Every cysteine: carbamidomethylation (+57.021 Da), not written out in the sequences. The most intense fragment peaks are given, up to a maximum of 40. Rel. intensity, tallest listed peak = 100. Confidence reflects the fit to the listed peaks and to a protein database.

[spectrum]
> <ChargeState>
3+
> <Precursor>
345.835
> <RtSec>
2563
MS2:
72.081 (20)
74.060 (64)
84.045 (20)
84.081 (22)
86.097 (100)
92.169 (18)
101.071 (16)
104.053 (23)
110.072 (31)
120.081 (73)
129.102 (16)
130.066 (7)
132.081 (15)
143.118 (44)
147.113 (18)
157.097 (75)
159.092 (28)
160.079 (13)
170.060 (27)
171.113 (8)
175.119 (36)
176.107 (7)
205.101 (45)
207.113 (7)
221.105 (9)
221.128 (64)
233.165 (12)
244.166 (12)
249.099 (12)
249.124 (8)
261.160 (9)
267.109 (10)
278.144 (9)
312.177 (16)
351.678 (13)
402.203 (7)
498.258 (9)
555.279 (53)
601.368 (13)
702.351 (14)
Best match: TMTFGWHR
Confidence: firm, 99%
Modifications: none
Intensity explained: 49%
Backbone bonds with an ion: 6 of 7
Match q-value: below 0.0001
Protein match: Probable proton-coupled zinc antiporter SLC30A3 (Slc30a3, P97441)
Protein's organism: Mus musculus
Labelled peaks: a1 at 74.060, Imm-M at 104.053, Imm-H at 110.072, Imm-F at 120.081, Imm-W at 159.092, y1 at 175.119, a2 at 205.101, internal-TF-CO at 221.128, internal-TF at 249.124, y4 2+ at 278.144, y2 at 312.177, y5 2+ at 351.678, y6 2+ at 402.203, y3 at 498.258, y4 at 555.279, y5 at 702.351

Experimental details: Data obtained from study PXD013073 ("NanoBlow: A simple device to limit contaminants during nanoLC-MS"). The sample was prepared from Mus musculus. Sample conditions: material: brain tryptic digest; dose: 100 ng peptide injected. The protease used was trypsin. Instrument used: Q Exactive. Fragmentation used: HCD.